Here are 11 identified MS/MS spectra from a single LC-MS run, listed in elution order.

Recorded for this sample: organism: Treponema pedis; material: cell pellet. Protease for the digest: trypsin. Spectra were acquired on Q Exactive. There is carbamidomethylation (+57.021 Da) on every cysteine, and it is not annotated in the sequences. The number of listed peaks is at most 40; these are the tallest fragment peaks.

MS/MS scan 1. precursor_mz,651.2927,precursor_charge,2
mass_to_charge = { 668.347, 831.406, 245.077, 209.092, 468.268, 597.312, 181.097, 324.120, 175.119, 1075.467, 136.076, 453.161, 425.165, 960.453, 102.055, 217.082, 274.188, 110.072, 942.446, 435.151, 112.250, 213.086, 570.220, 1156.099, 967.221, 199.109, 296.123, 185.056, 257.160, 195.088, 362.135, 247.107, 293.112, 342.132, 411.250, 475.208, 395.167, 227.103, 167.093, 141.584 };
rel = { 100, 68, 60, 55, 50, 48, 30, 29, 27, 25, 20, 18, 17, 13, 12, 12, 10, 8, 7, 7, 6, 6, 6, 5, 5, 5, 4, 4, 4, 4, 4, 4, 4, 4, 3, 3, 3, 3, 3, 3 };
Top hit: EPDEYAEGHVR
Assignment confidence: 99%
Calculated monoisotopic mass: 1300.5684 Da
Explained intensity: 82%
Bonds covered: 9 of 10
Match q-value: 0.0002
Protein: Rhodanese-like protein (TPE_1762, S6A497)
Ion assignments: [(175.119, "y1+"), (274.188, "y2+"), (411.250, "y3+"), (468.268, "y4+"), (597.312, "y5+"), (668.347, "y6+"), (831.406, "y7+"), (960.453, "y8+"), (227.103, "b2+"), (342.132, "b3+"), (257.160, "y2-NH3+"), (942.446, "y8-H2O+"), (209.092, "b2-H2O+"), (324.120, "b3-H2O+"), (453.161, "b4-H2O+"), (102.055, "a1+"), (199.109, "a2+"), (167.093, "internal GH-CO"), (195.088, "internal GH"), (213.086, "internal PD"), (217.082, "internal DE-CO"), (245.077, "internal DE"), (293.112, "internal EY"), (395.167, "internal AEGH"), (110.072, "H immonium"), (136.076, "Y immonium")]

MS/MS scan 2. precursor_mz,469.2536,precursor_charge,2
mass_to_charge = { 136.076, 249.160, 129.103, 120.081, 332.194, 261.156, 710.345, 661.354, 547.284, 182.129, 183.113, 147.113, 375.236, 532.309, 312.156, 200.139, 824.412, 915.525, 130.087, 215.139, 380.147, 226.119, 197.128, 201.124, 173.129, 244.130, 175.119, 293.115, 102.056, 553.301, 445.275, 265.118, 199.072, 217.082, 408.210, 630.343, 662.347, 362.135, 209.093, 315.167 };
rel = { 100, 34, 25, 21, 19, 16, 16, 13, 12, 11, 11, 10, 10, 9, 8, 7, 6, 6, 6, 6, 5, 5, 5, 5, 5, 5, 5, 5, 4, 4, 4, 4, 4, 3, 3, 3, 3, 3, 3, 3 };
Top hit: LYESIANK
Assignment confidence: 99%
Calculated monoisotopic mass: 936.4916 Da
Explained intensity: 70%
Bonds covered: 7 of 7
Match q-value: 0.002
Protein: Treponemal membrane protein (TPE_0311, S5ZJS7)
Ion assignments: [(147.113, "y1+"), (261.156, "y2+"), (332.194, "y3+"), (445.275, "y4+"), (532.309, "y5+"), (661.354, "y6+"), (824.412, "y7+"), (129.103, "y1-H2O+"), (130.087, "y1-NH3+"), (244.130, "y2-NH3+"), (315.167, "y3-NH3+"), (249.160, "a2+"), (173.129, "internal SI-CO"), (183.113, "internal SI-H2O"), (199.072, "internal ES-H2O"), (201.124, "internal SI"), (217.082, "internal ES"), (265.118, "internal YE-CO"), (293.115, "internal YE"), (362.135, "internal YES-H2O"), (380.147, "internal YES"), (102.056, "E immonium"), (136.076, "Y immonium")]

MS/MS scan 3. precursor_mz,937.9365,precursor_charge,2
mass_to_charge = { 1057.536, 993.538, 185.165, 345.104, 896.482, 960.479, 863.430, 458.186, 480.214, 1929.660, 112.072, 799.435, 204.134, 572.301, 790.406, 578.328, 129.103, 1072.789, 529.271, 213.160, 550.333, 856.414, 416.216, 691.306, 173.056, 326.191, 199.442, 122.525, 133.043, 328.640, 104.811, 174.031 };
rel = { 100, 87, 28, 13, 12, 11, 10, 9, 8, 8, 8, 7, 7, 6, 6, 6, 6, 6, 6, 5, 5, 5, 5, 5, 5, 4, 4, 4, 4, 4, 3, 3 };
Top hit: VLGDGDCTPPGGLGVM[Oxidation]EGK
Assignment confidence: 90%
Calculated monoisotopic mass: 1873.8550 Da
Explained intensity: 80%
Bonds covered: 6 of 18
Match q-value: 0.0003
Protein: Malate dehydrogenase (TPE_1890, S6A8T0)
Ion assignments: [(204.134, "y2+"), (480.214, "y4+"), (863.430, "y9+"), (960.479, "y10+"), (1057.536, "y11+"), (529.271, "y11++"), (213.160, "b2+"), (129.103, "y1-H2O+"), (416.216, "y4-CH4SO+"), (572.301, "y6-CH4SO+"), (799.435, "y9-CH4SO+"), (896.482, "y10-CH4SO+"), (993.538, "y11-CH4SO+"), (185.165, "a2+"), (173.056, "internal GD"), (345.104, "internal GDGD"), (133.043, "C(cam) immonium")]

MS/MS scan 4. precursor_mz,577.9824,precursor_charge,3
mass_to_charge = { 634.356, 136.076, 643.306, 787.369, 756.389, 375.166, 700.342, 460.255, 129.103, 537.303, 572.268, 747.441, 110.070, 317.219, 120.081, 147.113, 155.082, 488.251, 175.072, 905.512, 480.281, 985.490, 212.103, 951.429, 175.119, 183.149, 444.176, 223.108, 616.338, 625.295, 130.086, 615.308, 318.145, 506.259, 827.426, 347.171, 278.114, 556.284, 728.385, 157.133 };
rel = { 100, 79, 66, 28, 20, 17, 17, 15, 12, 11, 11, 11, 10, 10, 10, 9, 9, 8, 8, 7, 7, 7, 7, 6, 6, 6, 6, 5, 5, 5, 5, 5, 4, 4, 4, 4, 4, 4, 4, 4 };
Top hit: KAEGDAAIASAIPGYGLK
Assignment confidence: 99%
Calculated monoisotopic mass: 1730.9203 Da
Explained intensity: 73%
Bonds covered: 10 of 17
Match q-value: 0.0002
Protein: Antigen p83/100 (TPE_2735, S5ZR96)
Ion assignments: [(147.113, "y1+"), (317.219, "y3+"), (480.281, "y4+"), (537.303, "y5+"), (634.356, "y6+"), (747.441, "y7+"), (905.512, "y9+"), (572.268, "b6+"), (643.306, "b7+"), (756.389, "b8+"), (827.426, "b9+"), (985.490, "b11+"), (129.103, "y1-H2O+"), (130.086, "y1-NH3+"), (625.295, "b7-H2O+"), (615.308, "a7+"), (155.082, "internal PG"), (278.114, "internal GYG"), (318.145, "internal PGY"), (375.166, "internal PGYG"), (488.251, "internal PGYGL"), (136.076, "Y immonium")]

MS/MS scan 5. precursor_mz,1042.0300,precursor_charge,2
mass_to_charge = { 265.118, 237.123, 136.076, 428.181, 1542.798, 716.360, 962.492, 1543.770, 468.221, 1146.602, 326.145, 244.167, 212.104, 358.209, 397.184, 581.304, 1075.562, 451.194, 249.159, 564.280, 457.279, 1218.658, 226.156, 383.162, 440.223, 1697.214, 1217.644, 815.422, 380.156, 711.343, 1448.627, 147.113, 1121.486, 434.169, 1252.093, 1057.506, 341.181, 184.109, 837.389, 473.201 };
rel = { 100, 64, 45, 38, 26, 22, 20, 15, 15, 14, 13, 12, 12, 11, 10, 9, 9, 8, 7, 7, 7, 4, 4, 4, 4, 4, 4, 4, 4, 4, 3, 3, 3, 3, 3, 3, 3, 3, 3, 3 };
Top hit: TYYIPNNAAIFVSGDVNPK
Assignment confidence: 99%
Calculated monoisotopic mass: 2082.0422 Da
Explained intensity: 84%
Bonds covered: 13 of 18
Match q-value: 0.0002
Protein: Peptidase M16 domain-containing protein (TPE_0593, S6A825)
Ion assignments: [(147.113, "y1+"), (244.167, "y2+"), (358.209, "y3+"), (457.279, "y4+"), (716.360, "y7+"), (815.422, "y8+"), (962.492, "y9+"), (1075.562, "y10+"), (1146.602, "y11+"), (1217.644, "y12+"), (1542.798, "y15+"), (265.118, "b2+"), (428.181, "b3+"), (226.156, "y2-H2O+"), (341.181, "y3-NH3+"), (237.123, "a2+"), (184.109, "internal PN-CO"), (212.104, "internal PN"), (326.145, "internal PNN"), (397.184, "internal PNNA"), (468.221, "internal PNNAA"), (581.304, "internal PNNAAI"), (136.076, "Y immonium")]

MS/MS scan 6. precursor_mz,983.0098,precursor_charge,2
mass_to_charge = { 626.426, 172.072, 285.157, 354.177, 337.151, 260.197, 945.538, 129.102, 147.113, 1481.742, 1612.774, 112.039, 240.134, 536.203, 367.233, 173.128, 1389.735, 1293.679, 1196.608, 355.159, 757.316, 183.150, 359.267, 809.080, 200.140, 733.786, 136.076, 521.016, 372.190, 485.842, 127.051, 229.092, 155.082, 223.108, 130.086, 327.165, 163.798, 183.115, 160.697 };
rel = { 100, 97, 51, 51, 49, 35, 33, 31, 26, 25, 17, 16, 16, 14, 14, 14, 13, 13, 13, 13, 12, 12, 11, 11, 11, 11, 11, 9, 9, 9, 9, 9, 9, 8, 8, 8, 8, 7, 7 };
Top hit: GNLSIGSNNYFGDGPIVIK
Assignment confidence: 90%
Calculated monoisotopic mass: 1964.0003 Da
Explained intensity: 62%
Bonds covered: 8 of 18
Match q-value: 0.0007
Protein: Uncharacterized protein (TPE_1749, S6A0K1)
Ion assignments: [(147.113, "y1+"), (260.197, "y2+"), (359.267, "y3+"), (626.426, "y6+"), (945.538, "y9+"), (172.072, "b2+"), (285.157, "b3+"), (372.190, "b4+"), (129.102, "y1-H2O+"), (130.086, "y1-NH3+"), (354.177, "b4-H2O+"), (355.159, "b4-NH3+"), (155.082, "internal GP"), (229.092, "internal NN"), (367.233, "internal GPIV"), (136.076, "Y immonium")]

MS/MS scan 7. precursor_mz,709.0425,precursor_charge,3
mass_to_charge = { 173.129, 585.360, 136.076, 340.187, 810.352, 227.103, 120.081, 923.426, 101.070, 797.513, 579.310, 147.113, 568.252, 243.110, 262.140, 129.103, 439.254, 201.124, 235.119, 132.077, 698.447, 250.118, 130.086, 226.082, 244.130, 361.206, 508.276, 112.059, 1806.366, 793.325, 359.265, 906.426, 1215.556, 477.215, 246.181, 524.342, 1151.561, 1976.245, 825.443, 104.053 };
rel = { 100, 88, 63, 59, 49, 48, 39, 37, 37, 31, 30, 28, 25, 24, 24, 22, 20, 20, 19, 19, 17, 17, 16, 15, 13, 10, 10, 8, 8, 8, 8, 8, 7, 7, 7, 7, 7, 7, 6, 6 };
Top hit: NQPHFDALQNYVIPELVK
Assignment confidence: 99%
Calculated monoisotopic mass: 2124.1004 Da
Explained intensity: 68%
Bonds covered: 10 of 17
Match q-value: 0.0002
Protein: protein-glutamate O-methyltransferase (cheR, S6A8K1)
Ion assignments: [(147.113, "y1+"), (246.181, "y2+"), (359.265, "y3+"), (585.360, "y5+"), (698.447, "y6+"), (797.513, "y7+"), (243.110, "b2+"), (477.215, "b4+"), (810.352, "b7+"), (923.426, "b8+"), (129.103, "y1-H2O+"), (130.086, "y1-NH3+"), (226.082, "b2-NH3+"), (793.325, "b7-NH3+"), (227.103, "internal PE"), (235.119, "internal PH"), (340.187, "internal IPE"), (439.254, "internal VIPE"), (568.252, "internal PHFDA"), (101.070, "Q immonium"), (120.081, "F immonium"), (136.076, "Y immonium")]

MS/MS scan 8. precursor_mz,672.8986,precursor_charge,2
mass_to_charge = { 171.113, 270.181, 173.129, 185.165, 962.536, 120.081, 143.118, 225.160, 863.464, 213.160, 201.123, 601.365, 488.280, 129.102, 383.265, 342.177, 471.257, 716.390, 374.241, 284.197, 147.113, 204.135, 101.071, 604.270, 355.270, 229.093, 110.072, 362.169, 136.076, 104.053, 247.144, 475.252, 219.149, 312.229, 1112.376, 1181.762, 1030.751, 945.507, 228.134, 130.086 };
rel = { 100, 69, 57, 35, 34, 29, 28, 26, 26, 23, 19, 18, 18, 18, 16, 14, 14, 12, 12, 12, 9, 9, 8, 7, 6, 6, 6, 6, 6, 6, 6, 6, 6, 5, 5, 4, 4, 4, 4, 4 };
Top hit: VAVIVFDINNLK
Assignment confidence: 99%
Calculated monoisotopic mass: 1343.7813 Da
Explained intensity: 77%
Bonds covered: 9 of 11
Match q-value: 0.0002
Protein: Diguanylate cyclase (TPE_2716, S6A295)
Ion assignments: [(147.113, "y1+"), (374.241, "y3+"), (488.280, "y4+"), (601.365, "y5+"), (716.390, "y6+"), (863.464, "y7+"), (962.536, "y8+"), (171.113, "b2+"), (270.181, "b3+"), (383.265, "b4+"), (129.102, "y1-H2O+"), (130.086, "y1-NH3+"), (471.257, "y4-NH3+"), (945.507, "y8-NH3+"), (143.118, "a2+"), (355.270, "a4+"), (185.165, "internal VI-CO"), (213.160, "internal VI"), (219.149, "internal VF-CO"), (228.134, "internal IN"), (229.093, "internal NN"), (247.144, "internal VF"), (284.197, "internal AVI"), (312.229, "internal VIV"), (342.177, "internal INN"), (362.169, "internal VFD"), (475.252, "internal IVFD"), (120.081, "F immonium")]

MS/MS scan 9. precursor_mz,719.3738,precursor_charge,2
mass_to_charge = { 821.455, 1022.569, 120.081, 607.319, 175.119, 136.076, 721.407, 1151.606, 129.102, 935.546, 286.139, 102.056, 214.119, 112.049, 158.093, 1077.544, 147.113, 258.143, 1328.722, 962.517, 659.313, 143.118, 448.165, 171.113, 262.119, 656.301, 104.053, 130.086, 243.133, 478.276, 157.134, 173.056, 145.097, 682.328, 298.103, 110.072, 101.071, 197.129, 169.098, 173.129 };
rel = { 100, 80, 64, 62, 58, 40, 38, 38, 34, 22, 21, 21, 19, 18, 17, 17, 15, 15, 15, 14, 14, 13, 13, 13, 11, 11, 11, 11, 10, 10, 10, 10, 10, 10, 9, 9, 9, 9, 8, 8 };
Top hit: VNFDIEELGFVR
Assignment confidence: 90%
Calculated monoisotopic mass: 1436.7300 Da
Explained intensity: 24%
Bonds covered: 5 of 11
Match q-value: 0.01
Protein: Glutamine-dependent NAD(+) synthetase (nadE, S5ZRJ7)
Ion assignments: [(175.119, "y1+"), (478.276, "y4+"), (962.517, "y8+"), (1077.544, "y9+"), (214.119, "b2+"), (158.093, "y1-NH3+"), (102.056, "E immonium"), (120.081, "F immonium")]

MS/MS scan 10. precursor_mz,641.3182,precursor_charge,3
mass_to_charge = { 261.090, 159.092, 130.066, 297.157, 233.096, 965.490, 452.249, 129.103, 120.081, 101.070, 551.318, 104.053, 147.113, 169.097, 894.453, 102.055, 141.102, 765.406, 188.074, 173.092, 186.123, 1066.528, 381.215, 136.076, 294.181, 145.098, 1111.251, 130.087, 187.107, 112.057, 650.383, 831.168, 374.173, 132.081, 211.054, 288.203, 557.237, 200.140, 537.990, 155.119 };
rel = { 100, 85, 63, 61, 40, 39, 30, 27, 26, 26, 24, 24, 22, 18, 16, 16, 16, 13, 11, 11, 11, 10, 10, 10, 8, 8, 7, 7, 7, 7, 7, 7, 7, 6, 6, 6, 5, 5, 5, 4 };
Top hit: MEIPAQWTAEDVVASFK
Assignment confidence: 99%
Calculated monoisotopic mass: 1920.9292 Da
Explained intensity: 80%
Bonds covered: 12 of 16
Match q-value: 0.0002
Protein: Protein translocase subunit SecD (secD, S5ZWP1)
Ion assignments: [(147.113, "y1+"), (294.181, "y2+"), (381.215, "y3+"), (452.249, "y4+"), (551.318, "y5+"), (650.383, "y6+"), (765.406, "y7+"), (894.453, "y8+"), (965.490, "y9+"), (1066.528, "y10+"), (261.090, "b2+"), (374.173, "b3+"), (129.103, "y1-H2O+"), (130.087, "y1-NH3+"), (233.096, "a2+"), (141.102, "internal PA-CO"), (145.098, "internal TA-CO"), (169.097, "internal PA"), (173.092, "internal TA"), (297.157, "internal PAQ"), (101.070, "Q immonium"), (102.055, "E immonium"), (104.053, "M immonium"), (120.081, "F immonium"), (159.092, "W immonium")]

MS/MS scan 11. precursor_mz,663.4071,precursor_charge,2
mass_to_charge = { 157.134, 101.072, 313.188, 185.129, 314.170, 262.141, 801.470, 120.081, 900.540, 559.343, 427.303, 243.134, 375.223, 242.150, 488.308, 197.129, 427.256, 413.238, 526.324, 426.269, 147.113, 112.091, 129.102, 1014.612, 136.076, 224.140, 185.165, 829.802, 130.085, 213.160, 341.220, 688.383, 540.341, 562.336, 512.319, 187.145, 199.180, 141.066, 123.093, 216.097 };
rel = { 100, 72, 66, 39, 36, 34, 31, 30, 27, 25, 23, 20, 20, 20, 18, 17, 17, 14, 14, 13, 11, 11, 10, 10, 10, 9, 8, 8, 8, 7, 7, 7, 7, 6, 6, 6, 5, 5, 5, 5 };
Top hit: AIQLVLEALIDK
Assignment confidence: 99%
Calculated monoisotopic mass: 1324.7966 Da
Explained intensity: 78%
Bonds covered: 10 of 11
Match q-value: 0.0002
Protein: Acetate kinase (ackA, S5ZP21)
Ion assignments: [(147.113, "y1+"), (262.141, "y2+"), (375.223, "y3+"), (488.308, "y4+"), (559.343, "y5+"), (688.383, "y6+"), (801.470, "y7+"), (900.540, "y8+"), (185.129, "b2+"), (313.188, "b3+"), (426.269, "b4+"), (129.102, "y1-H2O+"), (130.085, "y1-NH3+"), (562.336, "y10-H2O++"), (157.134, "a2+"), (185.165, "internal LV-CO"), (213.160, "internal LV"), (242.150, "internal IQ"), (243.134, "internal LE"), (314.170, "internal LEA"), (341.220, "internal QLV"), (413.238, "internal VLEA"), (427.256, "internal LEAL"), (101.072, "Q immonium")]